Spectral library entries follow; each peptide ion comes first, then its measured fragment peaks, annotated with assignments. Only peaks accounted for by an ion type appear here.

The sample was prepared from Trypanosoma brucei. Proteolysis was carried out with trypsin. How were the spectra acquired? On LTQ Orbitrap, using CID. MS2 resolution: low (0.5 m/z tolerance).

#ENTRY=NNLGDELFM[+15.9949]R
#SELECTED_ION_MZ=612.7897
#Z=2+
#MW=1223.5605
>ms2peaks
229.04 (13%) b2, 322.16 (9%) y2, 325.19 (11%) b3-NH3
342.22 (26%) b3, 469.25 (25%) y3, 497.21 (4%) b5-NH3
498.78 (9%) y8²⁺, 514.25 (4%) b5, 555.78 (5%) y9²⁺
582.32 (14%) y4, 603.75 (8%) parent-H2O²⁺, 711.39 (15%) y5
712.51 (5%) y5 isotope, 739.28 (6%) b7-NH3, 756.39 (4%) b7
826.47 (13%) y6, 827.47 (4%) y6 isotope, 883.36 (100%) y7
884.42 (28%) y7 isotope, 996.45 (34%) y8, 997.57 (13%) y8 isotope
//
How sure: 99%

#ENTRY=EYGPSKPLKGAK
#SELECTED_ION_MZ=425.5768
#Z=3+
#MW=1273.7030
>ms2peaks
275.13 (53%) y3, 307.45 (25%) y6²⁺, 328.42 (93%) y10³⁺
371.39 (14%) y7²⁺ or b7-H2O²⁺, 385.33 (11%) y4-H2O, 403.46 (53%) y4
419.67 (22%) parent-H2O³⁺, 463.35 (47%) y9²⁺, 492.06 (100%) y10²⁺
555.85 (18%) b11-H2O²⁺, 565.06 (88%) b11²⁺, 613.51 (9%) y6
//
How sure: 99%

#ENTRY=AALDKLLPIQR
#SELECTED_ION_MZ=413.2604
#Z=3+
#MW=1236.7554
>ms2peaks
257.28 (76%) y4²⁺, 303.19 (6%) y2, 313.81 (8%) y5²⁺
353.15 (3%) b4-H2O, 363.25 (25%) b7²⁺, 398.23 (4%) y3-H2O
491.93 (13%) y8²⁺, 513.33 (52%) y4, 514.38 (9%) y4 isotope
548.55 (100%) y9²⁺, 583.80 (8%) y10²⁺, 612.47 (12%) b6
725.40 (20%) b7, 726.49 (9%) b7 isotope
//
How sure: 99%

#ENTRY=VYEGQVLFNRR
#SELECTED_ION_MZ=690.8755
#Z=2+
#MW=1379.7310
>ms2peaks
235.20 (6%) a2, 428.30 (5%) y3-NH3, 495.32 (100%) y8²⁺
550.95 (5%) y9-H2O²⁺, 559.67 (16%) y9²⁺, 575.27 (19%) y4-NH3
576.36 (6%) y4-NH3 isotope, 641.46 (12%) y10²⁺, 658.46 (8%) b6-H2O
676.28 (11%) b6, 681.75 (12%) parent-H2O²⁺, 787.49 (17%) y6-NH3
788.60 (6%) y6-NH3 isotope, 972.42 (21%) y8-NH3, 973.53 (6%) y8-NH3 isotope
1101.51 (17%) y9-NH3, 1102.64 (6%) y9-NH3 isotope, 1206.61 (13%) b10
1207.65 (6%) b10 isotope
//
How sure: 99%

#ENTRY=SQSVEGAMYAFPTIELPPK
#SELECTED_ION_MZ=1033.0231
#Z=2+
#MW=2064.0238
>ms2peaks
341.24 (46%) y3, 772.17 (28%) b8-H2O, 790.38 (16%) b8
894.48 (82%) y8, 895.41 (55%) y8 isotope, 935.38 (18%) b9-H2O
953.19 (18%) b9, 989.30 (37%) y18²⁺, 1006.29 (81%) b10-H2O
1007.32 (43%) b10-H2O isotope, 1112.68 (56%) y10, 1113.68 (43%) y10 isotope
1153.37 (35%) b11-H2O, 1171.45 (33%) b11, 1172.35 (17%) b11 isotope
1275.54 (100%) y11, 1276.61 (35%) y11 isotope, 1406.54 (69%) y12
1407.70 (15%) y12 isotope, 1465.71 (12%) b14-NH3, 1477.62 (14%) y13
1534.68 (14%) y14, 1664.04 (13%) y15, 1724.78 (73%) b16
1725.74 (30%) b16 isotope
//
How sure: 99%